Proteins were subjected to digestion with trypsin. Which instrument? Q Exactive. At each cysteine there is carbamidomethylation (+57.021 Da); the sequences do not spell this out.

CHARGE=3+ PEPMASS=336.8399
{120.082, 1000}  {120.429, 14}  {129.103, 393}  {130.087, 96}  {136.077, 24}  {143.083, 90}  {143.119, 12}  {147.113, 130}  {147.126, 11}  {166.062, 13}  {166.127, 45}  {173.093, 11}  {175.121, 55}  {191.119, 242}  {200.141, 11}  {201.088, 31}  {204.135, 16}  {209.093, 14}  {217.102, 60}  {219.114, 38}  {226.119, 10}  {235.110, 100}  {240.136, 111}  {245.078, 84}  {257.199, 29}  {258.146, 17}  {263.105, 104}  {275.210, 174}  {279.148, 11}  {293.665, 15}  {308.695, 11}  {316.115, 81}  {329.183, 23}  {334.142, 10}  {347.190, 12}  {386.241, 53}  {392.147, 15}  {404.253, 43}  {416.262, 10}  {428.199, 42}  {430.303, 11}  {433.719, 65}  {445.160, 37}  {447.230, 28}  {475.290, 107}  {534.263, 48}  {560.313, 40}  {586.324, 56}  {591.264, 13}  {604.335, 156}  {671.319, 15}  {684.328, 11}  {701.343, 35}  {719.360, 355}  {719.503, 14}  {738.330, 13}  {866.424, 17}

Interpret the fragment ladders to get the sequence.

Given a precursor m/z of 336.8399 and a charge of 3+, the neutral mass equals 1007.498 Da.

y series read C-terminus first; origin at water plus a proton (19.018):
y1 147.113: +128.095 = K
y2 275.210: +128.097 = K
y3 404.253: +129.043 = E
y4 475.290: +71.037 = A
y5 604.335: +129.045 = E
y6 719.360: +115.025 = D
y7 866.424: +147.064 = F
Intact peptide (MH+) less the final y ion: 142.08 = perhaps A + A

From these steps alone: [142.08]FDEAEKK.

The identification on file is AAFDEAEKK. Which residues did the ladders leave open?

The gap of 142.08 is AA, calculated 142.074.
Total: 1007.492 Da calculated, 1007.498 Da from the precursor.

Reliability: 99%
Ions assigned: 120.082 imm. F; 129.103 y1-H2O; 130.087 y1-NH3; 143.083 b2; 147.113 y1; 173.093 int(EA-CO); 191.119 int(AF-CO); 201.088 int(EA); 219.114 int(AF); 235.110 int(FD-CO); 240.136 int(EK-H2O); 245.078 int(DE); 257.199 y2-H2O; 258.146 int(EK); 263.105 int(FD); 275.210 y2; 293.665 y5-H2O(2+); 316.115 int(DEA); 329.183 int(AEK); 334.142 int(AFD); 386.241 y3-H2O; 392.147 int(FDE); 404.253 y3; 433.719 y7(2+); 445.160 int(DEAE); 475.290 y4; 586.324 y5-H2O; 604.335 y5; 701.343 y6-H2O; 719.360 y6; 866.424 y7